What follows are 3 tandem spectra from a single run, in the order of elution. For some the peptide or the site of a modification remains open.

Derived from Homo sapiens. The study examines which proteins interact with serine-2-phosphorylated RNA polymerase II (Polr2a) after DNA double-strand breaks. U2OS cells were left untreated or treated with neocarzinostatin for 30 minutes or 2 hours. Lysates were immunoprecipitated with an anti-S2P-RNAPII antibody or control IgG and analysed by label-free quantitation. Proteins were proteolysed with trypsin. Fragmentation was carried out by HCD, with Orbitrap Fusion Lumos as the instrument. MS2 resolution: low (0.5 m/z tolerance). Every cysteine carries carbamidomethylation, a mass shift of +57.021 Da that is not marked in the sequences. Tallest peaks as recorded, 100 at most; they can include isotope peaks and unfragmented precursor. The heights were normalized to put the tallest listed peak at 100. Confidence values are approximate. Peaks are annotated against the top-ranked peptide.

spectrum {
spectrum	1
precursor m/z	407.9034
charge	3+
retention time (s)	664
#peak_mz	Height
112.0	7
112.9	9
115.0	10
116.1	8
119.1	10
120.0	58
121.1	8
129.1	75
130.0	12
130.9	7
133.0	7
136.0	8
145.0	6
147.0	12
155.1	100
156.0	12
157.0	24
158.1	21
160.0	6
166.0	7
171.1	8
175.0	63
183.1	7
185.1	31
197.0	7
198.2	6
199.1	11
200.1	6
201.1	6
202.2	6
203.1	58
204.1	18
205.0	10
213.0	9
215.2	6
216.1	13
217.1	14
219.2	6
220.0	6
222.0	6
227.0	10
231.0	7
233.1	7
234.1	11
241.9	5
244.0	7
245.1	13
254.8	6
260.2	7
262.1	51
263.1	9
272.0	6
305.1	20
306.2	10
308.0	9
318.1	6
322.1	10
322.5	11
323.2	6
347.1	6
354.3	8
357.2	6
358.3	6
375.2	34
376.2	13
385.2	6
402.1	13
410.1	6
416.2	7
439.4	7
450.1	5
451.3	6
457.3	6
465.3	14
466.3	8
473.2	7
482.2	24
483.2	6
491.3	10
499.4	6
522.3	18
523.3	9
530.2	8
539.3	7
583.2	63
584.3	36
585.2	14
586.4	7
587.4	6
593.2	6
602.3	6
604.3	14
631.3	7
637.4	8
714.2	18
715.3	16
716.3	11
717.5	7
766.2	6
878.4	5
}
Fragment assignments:
y1 +R	175.0
y2 +S	262.1
y3 +L	375.2
y4 +F	522.3
y7 +LEN	878.4
b2 +SK	216.1
b4 +KL	457.3
y1-H2O	157.0
y2-NH3	245.1
y3-H2O	357.2
b2-NH3	199.1
prec-H2O+++	402.1
imm F	120.0
Assignment: SKKLENFLSR (fairly high, 95%)
Formula: C54H92N16O16
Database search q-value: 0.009

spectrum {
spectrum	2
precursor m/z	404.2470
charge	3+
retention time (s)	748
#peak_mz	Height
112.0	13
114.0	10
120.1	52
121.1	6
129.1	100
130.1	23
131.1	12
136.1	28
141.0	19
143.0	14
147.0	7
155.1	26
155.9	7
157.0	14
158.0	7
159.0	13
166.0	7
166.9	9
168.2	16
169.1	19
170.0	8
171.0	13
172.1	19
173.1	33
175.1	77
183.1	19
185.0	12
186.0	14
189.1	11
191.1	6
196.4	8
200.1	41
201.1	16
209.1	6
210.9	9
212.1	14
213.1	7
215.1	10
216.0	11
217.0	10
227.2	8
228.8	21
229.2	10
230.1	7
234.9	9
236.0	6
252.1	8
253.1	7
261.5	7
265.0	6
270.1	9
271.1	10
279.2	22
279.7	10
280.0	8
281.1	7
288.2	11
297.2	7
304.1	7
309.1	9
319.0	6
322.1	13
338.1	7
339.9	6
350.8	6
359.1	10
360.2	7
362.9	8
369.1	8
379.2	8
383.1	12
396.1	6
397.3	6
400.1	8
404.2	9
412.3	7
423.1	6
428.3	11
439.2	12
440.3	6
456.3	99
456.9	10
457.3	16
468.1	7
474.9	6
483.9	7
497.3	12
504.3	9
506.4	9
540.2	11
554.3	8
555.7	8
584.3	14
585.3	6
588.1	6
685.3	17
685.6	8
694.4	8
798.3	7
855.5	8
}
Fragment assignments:
y1 +R	175.1
y2 +L	288.2
y3 +A	359.1
y4 +P	456.3
y4++	228.8
y7++ +K(gg)VD	456.9
y8++ +V	506.4
b2 +AK	200.1
y2-H2O	270.1
y4-NH3	439.2
b2-NH3	183.1
a2	172.1
Assignment: AKVK(gg)VDPALR (fairly high, 90%)
Formula: C53H95N17O15
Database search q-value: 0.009

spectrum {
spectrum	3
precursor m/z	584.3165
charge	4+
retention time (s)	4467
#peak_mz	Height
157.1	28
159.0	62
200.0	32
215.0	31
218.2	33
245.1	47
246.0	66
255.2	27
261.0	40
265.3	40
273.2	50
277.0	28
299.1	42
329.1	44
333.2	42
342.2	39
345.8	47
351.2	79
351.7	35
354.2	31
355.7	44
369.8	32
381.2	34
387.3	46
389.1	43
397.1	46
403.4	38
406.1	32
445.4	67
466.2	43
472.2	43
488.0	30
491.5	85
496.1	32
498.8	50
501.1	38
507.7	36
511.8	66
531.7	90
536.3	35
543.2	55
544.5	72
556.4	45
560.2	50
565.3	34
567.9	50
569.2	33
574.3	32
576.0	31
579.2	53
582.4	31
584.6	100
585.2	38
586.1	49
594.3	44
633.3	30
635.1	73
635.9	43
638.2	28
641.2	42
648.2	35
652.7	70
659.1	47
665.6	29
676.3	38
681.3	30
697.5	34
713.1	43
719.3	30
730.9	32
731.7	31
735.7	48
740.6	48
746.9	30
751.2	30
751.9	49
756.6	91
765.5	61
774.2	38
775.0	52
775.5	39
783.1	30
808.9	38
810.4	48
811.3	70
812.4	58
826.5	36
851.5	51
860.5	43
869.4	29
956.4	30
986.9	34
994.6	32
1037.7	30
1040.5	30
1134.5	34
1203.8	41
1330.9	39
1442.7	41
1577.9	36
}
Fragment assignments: nothing assigned
Assignment: no confident match